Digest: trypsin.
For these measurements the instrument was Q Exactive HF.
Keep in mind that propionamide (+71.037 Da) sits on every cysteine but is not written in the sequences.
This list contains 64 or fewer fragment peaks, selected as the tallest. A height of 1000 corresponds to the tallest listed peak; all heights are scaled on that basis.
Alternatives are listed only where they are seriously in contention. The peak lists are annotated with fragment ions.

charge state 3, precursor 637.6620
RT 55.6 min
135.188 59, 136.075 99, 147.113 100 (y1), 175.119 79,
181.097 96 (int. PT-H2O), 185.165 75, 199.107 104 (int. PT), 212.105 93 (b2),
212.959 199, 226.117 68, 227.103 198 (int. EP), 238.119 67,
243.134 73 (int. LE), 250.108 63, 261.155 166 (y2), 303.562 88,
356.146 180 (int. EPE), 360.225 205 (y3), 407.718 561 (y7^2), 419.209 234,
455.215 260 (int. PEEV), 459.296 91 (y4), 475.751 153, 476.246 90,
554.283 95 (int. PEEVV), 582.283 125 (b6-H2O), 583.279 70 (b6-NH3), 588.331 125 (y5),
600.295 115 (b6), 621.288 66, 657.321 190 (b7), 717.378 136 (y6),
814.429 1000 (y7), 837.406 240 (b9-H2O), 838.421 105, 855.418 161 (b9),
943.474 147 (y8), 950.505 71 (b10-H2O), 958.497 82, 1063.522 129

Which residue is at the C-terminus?
K = lysine.

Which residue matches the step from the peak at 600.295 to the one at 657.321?
The observed gap, 57.026, agrees with the residue mass of glycine (G), 57.021.

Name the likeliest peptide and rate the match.
  NPSTSLGPTLEPEEVVNK - almost certain

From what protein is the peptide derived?
Estradiol 17-beta-dehydrogenase 11 (HSD17B11, Q2KIS5), residues 244 to 261.

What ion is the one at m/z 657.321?
The signal at m/z 657.321 corresponds to b7, namely the first 7 residues (NPSTSLG), charge 1+.

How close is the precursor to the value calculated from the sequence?
The mass error is +0.5 ppm, as the calculated m/z is 637.6617.